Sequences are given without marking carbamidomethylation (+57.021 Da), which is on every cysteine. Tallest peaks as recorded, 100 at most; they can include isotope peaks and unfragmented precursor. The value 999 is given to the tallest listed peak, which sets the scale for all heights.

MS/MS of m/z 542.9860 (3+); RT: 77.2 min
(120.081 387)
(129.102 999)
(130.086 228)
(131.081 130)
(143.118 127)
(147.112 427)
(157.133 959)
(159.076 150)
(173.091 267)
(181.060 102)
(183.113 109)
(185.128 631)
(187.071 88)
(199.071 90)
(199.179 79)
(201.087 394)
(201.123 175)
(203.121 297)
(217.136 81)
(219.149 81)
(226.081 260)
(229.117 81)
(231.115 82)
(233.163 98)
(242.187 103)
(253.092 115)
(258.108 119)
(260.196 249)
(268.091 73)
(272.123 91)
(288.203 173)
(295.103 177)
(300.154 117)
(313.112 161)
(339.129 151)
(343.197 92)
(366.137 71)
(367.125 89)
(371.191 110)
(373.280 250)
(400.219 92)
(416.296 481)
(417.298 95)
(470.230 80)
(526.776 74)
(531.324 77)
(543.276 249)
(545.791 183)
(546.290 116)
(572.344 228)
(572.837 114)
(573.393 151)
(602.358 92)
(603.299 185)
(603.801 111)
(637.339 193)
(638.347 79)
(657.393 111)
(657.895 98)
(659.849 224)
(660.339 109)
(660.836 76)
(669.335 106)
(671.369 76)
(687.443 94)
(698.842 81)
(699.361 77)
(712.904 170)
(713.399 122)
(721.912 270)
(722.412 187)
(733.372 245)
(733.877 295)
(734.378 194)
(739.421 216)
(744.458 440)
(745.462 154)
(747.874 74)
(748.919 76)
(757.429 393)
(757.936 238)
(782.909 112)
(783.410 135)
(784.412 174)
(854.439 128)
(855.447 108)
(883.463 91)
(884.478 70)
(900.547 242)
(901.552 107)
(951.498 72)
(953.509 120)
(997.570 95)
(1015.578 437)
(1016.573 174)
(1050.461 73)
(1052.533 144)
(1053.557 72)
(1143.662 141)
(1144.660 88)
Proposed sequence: LAEGIKN[Deamidated]GVGNSILIK 99%
Modified residues: deamidation on N7 | Chemical formula: C72H127N19O23 | Calculated monoisotopic mass: 1625.9352 Da | Precursor mass error: +0.6 ppm | Bond coverage: 14 of 15 | Protein match: Enolase (eno, A0ABN3ZFQ3) | Species: Bacillus atrophaeus
Assignments: 129.10 y1-H2O; 157.13 a2; 185.13 b2; 744.46 y7; 1015.58 y10; 147.11 y1; 757.43 y15++; 721.91 y14++; 373.28 y3; 260.20 y2; 900.55 y9; 757.94 y15++ iso1; 130.09 y1-NH3; 572.34 y11++; 722.41 y14++ iso1; 784.41 b8; 1016.57 y10 iso1; 712.90 y14-H2O++; 745.46 y7 iso1; 573.39 y5; 1143.66 y11; 713.40 y14-H2O++ iso1; 258.11 internal AEG; 300.15 internal EGI; 657.39 y13++; 371.19 b4; 901.55 y9 iso1; 242.19 y2-H2O; 657.90 y13++ iso1; 997.57 y10-H2O; 687.44 y6; 343.20 a4; 400.22 internal KN[Deamidated]GV; 272.12 internal N[Deamidated]GV; 1144.66 y11 iso1; 748.92 y15-NH3++

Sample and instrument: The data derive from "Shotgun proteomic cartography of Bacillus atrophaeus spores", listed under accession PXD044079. Organism(s): Bacillus atrophaeus ATCC 9372. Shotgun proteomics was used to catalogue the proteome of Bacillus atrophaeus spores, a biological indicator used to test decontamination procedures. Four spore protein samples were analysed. Sample conditions: strain: ATCC 9372; material: spores; extract: SDS-PAGE single band, trypsin digest. The peptides come from proteins digested with trypsin. Recorded on Q Exactive HF.